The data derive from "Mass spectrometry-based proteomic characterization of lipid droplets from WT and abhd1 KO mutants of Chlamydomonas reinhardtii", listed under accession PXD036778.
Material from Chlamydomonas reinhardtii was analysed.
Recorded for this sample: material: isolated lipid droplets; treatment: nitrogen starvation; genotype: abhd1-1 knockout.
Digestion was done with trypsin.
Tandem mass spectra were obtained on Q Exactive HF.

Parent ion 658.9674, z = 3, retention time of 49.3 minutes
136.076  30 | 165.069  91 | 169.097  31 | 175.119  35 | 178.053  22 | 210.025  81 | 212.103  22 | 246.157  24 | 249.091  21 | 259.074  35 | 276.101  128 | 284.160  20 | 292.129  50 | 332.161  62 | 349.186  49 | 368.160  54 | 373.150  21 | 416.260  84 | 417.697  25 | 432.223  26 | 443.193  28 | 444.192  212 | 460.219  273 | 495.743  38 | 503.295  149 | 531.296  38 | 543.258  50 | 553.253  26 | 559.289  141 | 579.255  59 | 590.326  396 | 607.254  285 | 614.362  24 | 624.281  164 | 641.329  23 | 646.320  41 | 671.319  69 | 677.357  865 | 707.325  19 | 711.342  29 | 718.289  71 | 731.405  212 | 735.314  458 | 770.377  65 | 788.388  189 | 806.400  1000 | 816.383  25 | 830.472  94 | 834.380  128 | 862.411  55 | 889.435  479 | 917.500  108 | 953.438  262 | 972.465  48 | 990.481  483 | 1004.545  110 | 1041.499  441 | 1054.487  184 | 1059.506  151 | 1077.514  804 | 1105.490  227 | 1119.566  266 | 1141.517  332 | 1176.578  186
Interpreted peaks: 175.12 [y1], 246.16 [y2], 416.26 [y4], 503.30 [y5], 590.33 [y6], 677.36 [y7], 806.40 [y8], 953.44 [y9], 1054.49 [y10], 1141.52 [y11], 276.10 [b2], 373.15 [b3], 444.19 [b4], 607.25 [b5], 735.31 [b6], 834.38 [b7], 788.39 [y8-H2O], 889.44 [y9-CH4SO], 990.48 [y10-CH4SO], 1077.51 [y11-CH4SO], 212.10 [b2-CH4SO], 259.07 [b2-NH3], 543.26 [b5-CH4SO], 671.32 [b6-CH4SO], 718.29 [b6-NH3], 169.10 [int. PA], 249.09 [int. TM[+15.9949]], 292.13 [int. YQ], 332.16 [int. PAY], 460.22 [int. QPAY], 559.29 [int. PAYQV], 646.32 [int. PAYQVS], 136.08 [imm(Y)]
Possible sequences:
1. M[+15.9949]QPAYQVSTM[+15.9949]ESSSGLAR (confident)
Mods: oxidation on M1 and oxidation on M10
Formula: C80H131N23O31S2
Theoretical neutral mass: 1973.8823 Da
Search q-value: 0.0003
Protein: Uncharacterized protein (CHLRE_02g073600v5, A8I9S4)
Protein positions: 1-18
Organism: Chlamydomonas reinhardtii
Observed mass: 1973.880 Da
Order not fixed by the main ion series: M1-Q2, G15-L16